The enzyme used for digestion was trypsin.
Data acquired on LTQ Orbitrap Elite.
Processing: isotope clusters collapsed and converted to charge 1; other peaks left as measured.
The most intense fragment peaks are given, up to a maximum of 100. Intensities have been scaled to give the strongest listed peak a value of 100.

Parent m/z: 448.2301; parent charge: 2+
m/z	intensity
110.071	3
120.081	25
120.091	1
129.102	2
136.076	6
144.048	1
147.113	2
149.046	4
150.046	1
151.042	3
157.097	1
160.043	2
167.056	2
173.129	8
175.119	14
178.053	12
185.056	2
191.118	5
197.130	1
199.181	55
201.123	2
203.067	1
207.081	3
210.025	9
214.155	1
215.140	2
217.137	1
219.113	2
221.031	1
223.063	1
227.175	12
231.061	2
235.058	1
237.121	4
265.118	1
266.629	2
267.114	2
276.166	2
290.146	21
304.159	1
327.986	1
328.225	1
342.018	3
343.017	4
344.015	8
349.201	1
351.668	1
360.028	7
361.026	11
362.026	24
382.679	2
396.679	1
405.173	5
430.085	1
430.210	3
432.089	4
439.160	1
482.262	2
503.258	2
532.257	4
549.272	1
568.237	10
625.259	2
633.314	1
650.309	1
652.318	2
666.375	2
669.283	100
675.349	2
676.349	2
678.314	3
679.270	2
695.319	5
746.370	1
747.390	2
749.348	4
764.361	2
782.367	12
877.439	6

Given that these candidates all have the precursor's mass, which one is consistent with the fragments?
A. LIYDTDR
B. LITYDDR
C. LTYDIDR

Answer: B
Looking at matched b and y ions, we get 5 for A, 8 for B and 4 for C.

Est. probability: 99%
Interpreted peaks:
y1 175.119
y2 290.146
y3 405.173
y4 568.237
y5 669.283
y6 782.367
b2 227.175
b3 328.225
y6-H2O 764.361
y6-H2O²⁺ 382.679
a2 199.181
internal IT-H2O 197.130
internal DD-CO 203.067
internal IT 215.140
internal DD 231.061
internal TY-CO 237.121
internal TY 265.118
imm(Y) 136.076